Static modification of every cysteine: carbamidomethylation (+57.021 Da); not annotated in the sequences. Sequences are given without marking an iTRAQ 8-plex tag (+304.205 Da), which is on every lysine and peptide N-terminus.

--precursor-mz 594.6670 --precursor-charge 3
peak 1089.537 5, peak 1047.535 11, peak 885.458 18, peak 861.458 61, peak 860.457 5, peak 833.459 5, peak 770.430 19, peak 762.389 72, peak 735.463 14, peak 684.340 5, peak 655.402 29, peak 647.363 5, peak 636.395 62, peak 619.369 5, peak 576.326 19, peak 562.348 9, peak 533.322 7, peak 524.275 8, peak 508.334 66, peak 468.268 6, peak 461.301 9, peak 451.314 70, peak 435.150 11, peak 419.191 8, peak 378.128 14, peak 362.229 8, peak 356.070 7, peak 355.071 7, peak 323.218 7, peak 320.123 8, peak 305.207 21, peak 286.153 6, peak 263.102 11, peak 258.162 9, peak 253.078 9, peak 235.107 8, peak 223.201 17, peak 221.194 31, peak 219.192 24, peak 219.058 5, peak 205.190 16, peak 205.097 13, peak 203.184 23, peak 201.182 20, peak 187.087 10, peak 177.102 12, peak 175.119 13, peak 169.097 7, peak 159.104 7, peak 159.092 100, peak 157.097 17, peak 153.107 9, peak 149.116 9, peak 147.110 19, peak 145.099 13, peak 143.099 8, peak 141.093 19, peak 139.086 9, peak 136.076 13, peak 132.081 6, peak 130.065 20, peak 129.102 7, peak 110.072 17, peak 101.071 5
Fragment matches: y1 +K (451.314) | y3 +GQ (636.395) | y4 +V (735.463) | b1 +G (362.229) | b2 +V (461.301) | b3 +D (576.326) | b4 +A (647.363) | b5 +D (762.389) | b6 +V (861.458) | b7 +W (1047.535) | y2-NH3 (562.348) | y3-NH3 (619.369) | a6 (833.459) | immonium Q (101.071) | immonium W (159.092)
Leading candidate: GVDADVWVGQK
Match confidence: 99%
Alternative assignments: none
PTMs: only the fixed ones
Mass error: -7.9 ppm
Matched intensity: 41%
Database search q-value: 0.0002
Precursor neutral mass: 1780.979 Da
Order not shown by the fragments: G9-Q10

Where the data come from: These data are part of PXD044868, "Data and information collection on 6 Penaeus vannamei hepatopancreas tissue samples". Sample from Penaeus vannamei. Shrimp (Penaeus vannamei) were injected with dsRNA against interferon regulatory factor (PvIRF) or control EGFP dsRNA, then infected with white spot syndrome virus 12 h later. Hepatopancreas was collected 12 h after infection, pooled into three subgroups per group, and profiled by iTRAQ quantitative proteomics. Sample details: material: hepatopancreas; treatment: white spot syndrome virus infection; time: 12 h post infection. The proteins underwent trypsin digestion. Spectrometer: Q Exactive HF.